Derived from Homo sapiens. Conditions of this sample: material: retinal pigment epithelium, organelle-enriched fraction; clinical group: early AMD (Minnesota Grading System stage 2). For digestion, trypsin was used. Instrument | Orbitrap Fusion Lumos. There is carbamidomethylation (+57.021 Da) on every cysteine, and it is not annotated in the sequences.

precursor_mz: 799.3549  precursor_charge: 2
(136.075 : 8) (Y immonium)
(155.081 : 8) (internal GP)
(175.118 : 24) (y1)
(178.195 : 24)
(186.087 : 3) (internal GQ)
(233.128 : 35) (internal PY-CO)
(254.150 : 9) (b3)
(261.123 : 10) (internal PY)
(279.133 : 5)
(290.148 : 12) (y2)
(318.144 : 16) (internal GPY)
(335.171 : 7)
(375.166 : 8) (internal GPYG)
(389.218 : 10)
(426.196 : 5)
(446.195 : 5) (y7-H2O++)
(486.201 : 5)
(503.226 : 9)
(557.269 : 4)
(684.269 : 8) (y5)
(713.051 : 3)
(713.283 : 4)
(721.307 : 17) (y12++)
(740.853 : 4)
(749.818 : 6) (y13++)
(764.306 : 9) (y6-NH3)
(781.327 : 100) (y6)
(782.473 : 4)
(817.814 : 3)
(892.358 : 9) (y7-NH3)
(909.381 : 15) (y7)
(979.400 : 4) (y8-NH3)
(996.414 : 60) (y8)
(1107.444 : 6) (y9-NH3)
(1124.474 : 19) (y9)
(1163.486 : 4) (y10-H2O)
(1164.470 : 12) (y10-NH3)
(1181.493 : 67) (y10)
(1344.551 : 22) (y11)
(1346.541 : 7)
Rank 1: VGPYGQSQPSCFDR
Confidence: 0.99
Other contenders: none found
Modified residues: only the fixed ones
Precursor error: -2.4 ppm
Intensity explained: 84%
Cleavages seen: 11 of 13
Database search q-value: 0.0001
Measured neutral mass: 1596.695 Da